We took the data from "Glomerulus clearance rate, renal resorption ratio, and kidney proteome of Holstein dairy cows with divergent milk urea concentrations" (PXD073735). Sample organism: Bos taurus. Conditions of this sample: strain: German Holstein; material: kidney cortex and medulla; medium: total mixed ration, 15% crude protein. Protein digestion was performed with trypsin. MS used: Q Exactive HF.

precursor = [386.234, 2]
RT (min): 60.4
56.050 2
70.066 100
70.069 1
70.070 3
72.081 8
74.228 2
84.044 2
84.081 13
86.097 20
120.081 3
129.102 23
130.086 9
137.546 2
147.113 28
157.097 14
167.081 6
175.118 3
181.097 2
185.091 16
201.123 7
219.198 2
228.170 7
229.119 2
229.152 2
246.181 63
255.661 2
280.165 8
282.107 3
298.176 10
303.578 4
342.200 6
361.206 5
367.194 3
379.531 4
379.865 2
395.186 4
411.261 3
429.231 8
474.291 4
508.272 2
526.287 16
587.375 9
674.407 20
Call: PSLLDVK
Certainty: 0.99
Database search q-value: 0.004; Neutral mass: 770.453 Da; Cleavage: one end was not made by the enzyme
Assignments:
70.066 → imm. P
72.081 → imm. V
84.081 → imm. K-NH3
86.097 → imm. L/I
129.102 → y(1)-H2O
130.086 → y(1)-NH3
147.113 → y(1)
157.097 → a(2)
167.081 → b(2)-H2O
185.091 → b(2)
201.123 → internal-SL
228.170 → y(2)-H2O
229.119 → internal-LD
229.152 → y(2)-NH3
246.181 → y(2)
280.165 → b(3)-H2O
298.176 → b(3)
342.200 → internal-LLD
361.206 → y(3)
411.261 → b(4)
429.231 → internal-SLLD
474.291 → y(4)
508.272 → b(5)-H2O
526.287 → b(5)
587.375 → y(5)
674.407 → y(6)